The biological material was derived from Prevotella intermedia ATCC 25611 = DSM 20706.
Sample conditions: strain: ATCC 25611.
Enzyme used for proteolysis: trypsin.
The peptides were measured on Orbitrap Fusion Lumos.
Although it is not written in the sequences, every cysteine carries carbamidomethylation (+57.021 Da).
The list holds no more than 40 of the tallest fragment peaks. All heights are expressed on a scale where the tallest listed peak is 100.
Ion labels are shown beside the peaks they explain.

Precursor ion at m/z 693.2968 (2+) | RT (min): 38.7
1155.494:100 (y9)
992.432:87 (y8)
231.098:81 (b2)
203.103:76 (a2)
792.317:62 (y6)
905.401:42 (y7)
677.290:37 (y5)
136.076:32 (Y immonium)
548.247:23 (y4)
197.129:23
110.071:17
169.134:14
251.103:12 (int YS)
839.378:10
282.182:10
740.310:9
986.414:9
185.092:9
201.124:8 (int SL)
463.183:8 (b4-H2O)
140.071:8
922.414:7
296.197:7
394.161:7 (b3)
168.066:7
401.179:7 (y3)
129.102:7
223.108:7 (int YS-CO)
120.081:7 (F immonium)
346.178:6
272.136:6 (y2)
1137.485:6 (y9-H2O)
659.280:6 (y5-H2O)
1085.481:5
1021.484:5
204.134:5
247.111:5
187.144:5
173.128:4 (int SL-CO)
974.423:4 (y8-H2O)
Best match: TEYSLDEFEN[Ammonia-loss]R
Match confidence: 70%
Other contenders: none